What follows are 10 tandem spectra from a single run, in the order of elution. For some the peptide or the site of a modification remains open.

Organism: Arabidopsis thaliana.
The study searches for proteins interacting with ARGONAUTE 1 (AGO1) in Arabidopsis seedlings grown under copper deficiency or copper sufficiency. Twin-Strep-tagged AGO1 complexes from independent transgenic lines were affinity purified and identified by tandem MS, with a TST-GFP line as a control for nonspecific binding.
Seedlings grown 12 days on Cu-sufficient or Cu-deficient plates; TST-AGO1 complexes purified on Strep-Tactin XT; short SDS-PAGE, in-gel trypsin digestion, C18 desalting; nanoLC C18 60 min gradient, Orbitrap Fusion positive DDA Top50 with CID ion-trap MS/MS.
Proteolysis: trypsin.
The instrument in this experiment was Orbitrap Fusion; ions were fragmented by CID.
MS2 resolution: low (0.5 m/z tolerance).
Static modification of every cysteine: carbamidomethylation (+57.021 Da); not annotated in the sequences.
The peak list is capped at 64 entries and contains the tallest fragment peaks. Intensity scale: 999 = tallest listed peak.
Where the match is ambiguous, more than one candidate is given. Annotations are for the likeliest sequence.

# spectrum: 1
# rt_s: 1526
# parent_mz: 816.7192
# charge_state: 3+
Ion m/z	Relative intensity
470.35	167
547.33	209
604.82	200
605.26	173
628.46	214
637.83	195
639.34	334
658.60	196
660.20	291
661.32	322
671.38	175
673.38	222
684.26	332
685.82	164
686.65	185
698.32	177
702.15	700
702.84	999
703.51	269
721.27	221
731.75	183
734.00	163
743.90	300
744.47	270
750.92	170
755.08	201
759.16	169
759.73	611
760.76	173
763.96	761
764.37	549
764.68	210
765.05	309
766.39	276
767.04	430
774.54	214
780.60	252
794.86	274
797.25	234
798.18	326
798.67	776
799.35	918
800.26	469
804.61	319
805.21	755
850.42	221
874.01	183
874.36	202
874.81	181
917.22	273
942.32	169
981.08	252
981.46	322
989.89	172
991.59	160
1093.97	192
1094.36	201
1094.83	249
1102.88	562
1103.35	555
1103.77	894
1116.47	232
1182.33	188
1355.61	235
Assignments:
ion	m/z
b7	702.15
b21++	1102.88
y14++	766.39
b9	917.22
b19-H2O++	981.08
y21++	1116.47
y10++ or b11-H2O++	547.33
y16++	874.36
y11++	604.82
b19++	989.89
y17++	942.32
y4	470.35
Proposed sequence: ESSSSSHSQHGEDRVATPVPEPK [0.90]

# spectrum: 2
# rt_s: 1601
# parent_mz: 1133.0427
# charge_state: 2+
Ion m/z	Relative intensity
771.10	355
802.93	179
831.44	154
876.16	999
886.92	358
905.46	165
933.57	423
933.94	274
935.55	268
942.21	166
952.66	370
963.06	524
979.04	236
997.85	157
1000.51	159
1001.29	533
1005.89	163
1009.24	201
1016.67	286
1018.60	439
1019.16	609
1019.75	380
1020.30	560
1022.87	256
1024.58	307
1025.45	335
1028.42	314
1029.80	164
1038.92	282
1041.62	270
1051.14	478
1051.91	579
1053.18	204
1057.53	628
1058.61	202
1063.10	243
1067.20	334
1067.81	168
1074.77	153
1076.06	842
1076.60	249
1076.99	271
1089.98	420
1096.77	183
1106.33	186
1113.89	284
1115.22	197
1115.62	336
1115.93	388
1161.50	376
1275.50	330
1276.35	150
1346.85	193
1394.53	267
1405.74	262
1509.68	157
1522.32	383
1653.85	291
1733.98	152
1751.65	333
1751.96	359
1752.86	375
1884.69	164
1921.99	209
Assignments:
ion	m/z
y16++	876.16
y15	1653.85
y12	1394.53
y20++	1076.60
b10	1000.51
y13	1509.68
Proposed sequence: LSSLNPGSDEKTEETSDEKAK [0.90]

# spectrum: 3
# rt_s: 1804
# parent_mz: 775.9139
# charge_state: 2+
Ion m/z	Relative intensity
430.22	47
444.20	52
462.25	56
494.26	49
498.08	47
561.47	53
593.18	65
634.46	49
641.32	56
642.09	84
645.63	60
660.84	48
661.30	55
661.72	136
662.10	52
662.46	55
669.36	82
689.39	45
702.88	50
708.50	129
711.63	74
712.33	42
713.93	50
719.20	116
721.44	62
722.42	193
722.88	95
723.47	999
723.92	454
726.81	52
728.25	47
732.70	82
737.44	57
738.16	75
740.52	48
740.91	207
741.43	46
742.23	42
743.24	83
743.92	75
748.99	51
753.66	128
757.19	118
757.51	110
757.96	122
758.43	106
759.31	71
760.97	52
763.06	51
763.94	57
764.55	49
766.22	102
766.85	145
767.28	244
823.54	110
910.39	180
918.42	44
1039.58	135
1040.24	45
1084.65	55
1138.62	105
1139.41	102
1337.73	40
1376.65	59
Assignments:
ion	m/z
prec-H2O++	767.28
y7	910.39
y8	1039.58
y5	708.50
y6	823.54
y9	1138.62
y11++	669.36
b12	1376.65
b6	641.32
b10	1084.65
y11	1337.73
Proposed sequence: VNAKVESDIKEYR [0.99]

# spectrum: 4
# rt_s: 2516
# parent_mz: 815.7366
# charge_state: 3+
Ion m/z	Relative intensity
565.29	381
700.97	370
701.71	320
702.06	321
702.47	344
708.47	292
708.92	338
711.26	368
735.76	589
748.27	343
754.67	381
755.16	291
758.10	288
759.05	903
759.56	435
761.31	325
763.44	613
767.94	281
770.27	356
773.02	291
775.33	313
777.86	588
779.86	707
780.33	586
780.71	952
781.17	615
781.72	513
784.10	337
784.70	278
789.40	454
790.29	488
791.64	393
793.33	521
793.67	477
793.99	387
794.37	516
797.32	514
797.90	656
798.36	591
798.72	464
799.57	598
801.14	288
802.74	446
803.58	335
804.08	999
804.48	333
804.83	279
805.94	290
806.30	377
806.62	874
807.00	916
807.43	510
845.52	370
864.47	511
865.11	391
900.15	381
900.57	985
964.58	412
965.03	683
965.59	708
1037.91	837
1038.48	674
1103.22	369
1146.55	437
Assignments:
ion	m/z
y17++	864.47
y19++	964.58
y18++	900.15
y8	845.52
b16++	801.14
Proposed sequence: GPSEFEANGSHGTDTLSLKGELAK [0.90]

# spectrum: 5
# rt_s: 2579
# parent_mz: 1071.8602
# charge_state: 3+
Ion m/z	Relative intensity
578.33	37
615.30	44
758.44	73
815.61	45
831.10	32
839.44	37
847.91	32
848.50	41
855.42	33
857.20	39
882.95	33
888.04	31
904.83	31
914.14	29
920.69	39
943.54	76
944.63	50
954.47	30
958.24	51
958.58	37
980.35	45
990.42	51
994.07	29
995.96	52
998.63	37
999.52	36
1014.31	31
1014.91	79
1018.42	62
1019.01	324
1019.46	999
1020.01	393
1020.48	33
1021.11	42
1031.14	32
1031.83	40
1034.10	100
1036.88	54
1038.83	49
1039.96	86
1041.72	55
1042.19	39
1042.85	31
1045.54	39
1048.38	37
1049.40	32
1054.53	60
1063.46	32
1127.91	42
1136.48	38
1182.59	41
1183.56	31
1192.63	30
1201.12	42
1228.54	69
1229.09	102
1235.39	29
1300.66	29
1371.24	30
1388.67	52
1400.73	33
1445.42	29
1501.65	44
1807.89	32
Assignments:
ion	m/z
y25++	1229.09
y10	943.54
b7	758.44
y12-NH3	1054.53
y15	1388.67
y10 13C	944.63
y8	815.61
y16	1501.65
y6	615.30
b8	855.42
b17-H2O	1807.89
b9	954.47
Proposed sequence: KASQNTQPVDNSQQSVIDSDGAGASISNGPLK [0.90]

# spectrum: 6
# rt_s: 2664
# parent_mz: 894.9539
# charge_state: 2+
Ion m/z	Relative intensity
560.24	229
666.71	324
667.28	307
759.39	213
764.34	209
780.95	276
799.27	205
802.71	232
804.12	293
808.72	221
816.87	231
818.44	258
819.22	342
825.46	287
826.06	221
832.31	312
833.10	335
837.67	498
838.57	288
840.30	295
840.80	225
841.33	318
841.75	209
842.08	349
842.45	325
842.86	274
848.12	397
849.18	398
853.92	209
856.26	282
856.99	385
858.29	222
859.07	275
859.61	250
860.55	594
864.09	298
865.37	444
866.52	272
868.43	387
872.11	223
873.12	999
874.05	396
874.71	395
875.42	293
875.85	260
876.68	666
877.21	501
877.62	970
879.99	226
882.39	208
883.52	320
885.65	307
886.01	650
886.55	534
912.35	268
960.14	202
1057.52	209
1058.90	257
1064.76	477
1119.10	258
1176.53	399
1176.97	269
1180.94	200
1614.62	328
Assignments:
ion	m/z
prec-H2O++	886.01
y10	1176.53
b14	1614.62
y11++	666.71
y7	825.46
y9++ or y5-NH3	560.24
Proposed sequence: ILTERGYMFTTTAER [0.90]

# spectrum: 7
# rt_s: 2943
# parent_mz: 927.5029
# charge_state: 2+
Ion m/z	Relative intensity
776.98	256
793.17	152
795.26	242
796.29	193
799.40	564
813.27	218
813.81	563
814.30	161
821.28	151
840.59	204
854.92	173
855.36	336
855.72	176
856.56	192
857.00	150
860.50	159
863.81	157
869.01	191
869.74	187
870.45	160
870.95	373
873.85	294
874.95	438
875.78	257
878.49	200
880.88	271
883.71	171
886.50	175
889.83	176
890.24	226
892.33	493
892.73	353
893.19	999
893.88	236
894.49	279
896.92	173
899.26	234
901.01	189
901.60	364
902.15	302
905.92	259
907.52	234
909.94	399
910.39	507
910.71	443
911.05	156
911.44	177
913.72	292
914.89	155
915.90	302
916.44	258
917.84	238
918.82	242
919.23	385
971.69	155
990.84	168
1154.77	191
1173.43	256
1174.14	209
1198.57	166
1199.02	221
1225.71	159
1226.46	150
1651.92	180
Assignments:
ion	m/z
y8	855.36
y16++	776.98
prec-H2O++	918.82
b9	813.27
y11	1154.77
y12	1225.71
Proposed sequence: TAEGAQAALADPVKVIDGK [0.90]

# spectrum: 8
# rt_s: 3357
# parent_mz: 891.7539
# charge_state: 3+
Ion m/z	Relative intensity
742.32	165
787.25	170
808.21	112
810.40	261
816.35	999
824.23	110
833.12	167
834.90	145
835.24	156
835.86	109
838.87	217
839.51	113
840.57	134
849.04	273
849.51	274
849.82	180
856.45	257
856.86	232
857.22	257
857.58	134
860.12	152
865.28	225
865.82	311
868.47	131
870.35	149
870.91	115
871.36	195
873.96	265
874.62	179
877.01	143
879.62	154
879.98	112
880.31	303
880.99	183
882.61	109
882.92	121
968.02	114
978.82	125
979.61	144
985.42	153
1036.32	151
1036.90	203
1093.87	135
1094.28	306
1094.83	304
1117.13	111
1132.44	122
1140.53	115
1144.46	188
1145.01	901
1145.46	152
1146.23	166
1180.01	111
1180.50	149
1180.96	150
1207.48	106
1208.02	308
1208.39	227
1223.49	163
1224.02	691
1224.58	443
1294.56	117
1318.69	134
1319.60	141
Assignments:
ion	m/z
y20+++	816.35
y18++	1145.01
y20++	1224.02
b21++	1208.02
y17++	1094.28
y6	742.32
y8	985.42
y10	1318.69
y9	1132.44
y19++	1180.01
Proposed sequence: AGVSATDDSFKYIWFQDHESELK [0.90]

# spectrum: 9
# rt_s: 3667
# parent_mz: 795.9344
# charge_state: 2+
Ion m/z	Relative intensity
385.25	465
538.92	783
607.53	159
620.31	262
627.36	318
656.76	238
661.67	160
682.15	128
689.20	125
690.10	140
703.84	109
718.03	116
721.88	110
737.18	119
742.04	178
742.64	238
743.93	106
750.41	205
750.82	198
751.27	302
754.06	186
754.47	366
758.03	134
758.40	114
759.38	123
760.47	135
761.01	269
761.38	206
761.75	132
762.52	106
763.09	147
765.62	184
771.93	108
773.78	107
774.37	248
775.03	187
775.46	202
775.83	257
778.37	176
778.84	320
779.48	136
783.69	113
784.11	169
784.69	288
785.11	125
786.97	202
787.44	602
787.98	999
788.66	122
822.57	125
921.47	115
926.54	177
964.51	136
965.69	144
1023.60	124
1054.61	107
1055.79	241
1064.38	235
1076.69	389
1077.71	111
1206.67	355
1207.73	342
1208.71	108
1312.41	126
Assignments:
ion	m/z
b3	385.25
y10	1206.67
b5	627.36
prec-H2O++	786.97
b8	926.54
y8	964.51
y12++	718.03
b9	1054.61
Proposed sequence: RLDLESLVQFNTR [0.98]

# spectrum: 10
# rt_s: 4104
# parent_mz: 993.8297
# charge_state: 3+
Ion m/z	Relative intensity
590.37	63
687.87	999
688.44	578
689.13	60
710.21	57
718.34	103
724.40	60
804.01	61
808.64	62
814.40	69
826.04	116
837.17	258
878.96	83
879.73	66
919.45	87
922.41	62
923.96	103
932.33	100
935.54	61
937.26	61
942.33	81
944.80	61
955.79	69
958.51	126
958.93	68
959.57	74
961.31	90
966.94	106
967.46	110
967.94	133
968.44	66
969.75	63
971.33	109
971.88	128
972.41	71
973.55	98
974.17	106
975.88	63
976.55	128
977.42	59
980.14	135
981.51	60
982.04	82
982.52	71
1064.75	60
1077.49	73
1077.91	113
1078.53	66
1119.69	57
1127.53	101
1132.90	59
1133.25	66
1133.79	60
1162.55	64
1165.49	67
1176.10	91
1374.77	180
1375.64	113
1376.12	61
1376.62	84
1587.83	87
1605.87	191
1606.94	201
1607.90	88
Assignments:
ion	m/z
y12++	687.87
b17 13C	1606.94
b17	1605.87
y12	1374.77
y20++	1077.91
y12 13C	1375.64
b20++	974.17
y6	718.34
b17-H2O	1587.83
y7-NH3	814.40
y10-H2O	1162.55
y5	590.37
b9-H2O	808.64
y18-H2O++	981.51
Proposed sequence: VLASSVGLVSSNSEFGAPPFDSIQDVNSR [0.60]